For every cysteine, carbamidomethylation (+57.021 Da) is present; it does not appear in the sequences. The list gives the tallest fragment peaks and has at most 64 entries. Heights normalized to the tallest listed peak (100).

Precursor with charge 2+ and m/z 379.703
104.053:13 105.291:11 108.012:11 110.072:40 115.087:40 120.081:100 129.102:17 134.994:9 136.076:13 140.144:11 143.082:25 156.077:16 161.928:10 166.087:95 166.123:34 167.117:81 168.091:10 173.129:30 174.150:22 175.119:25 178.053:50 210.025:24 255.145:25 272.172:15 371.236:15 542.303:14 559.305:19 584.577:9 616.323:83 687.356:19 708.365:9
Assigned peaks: 175.119 is y1+ | 272.172 is y2+ | 371.236 is y3+ | 559.305 is y5+ | 616.323 is y6+ | 687.356 is y7+ | 143.082 is b2+ | 255.145 is y2-NH3+ | 115.087 is a2+ | 104.053 is immonium M
Candidates, best first:
1. AAGGMVPR: 99%
Modified residues: none; Chemical formula: C31H55N11O9S; Matched intensity: 31%; Cleavages seen: 6 of 7; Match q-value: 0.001; Residues whose order the peaks leave open: G4-M5

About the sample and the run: The protein sample was treated with trypsin for digestion. Data were collected with HCD fragmentation on Q Exactive.